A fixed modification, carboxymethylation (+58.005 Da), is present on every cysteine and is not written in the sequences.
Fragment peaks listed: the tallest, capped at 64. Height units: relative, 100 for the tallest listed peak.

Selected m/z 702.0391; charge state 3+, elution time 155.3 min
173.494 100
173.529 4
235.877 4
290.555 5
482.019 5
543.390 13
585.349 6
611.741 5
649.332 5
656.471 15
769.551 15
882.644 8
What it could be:
  LNDCSCLASQAILLGILLK (prob. 60%)
Neutral mass: 2103.095 Da
Fragment matches:
y5	543.390
y6	656.471
y7	769.551
y8	882.644

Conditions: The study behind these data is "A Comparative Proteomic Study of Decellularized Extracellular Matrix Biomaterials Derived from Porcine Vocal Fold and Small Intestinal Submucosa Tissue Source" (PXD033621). Sample from Sus scrofa. Sample details: material: vocal fold; treatment: native (not decellularized). Proteolysis: trypsin. Recorded on Orbitrap Fusion.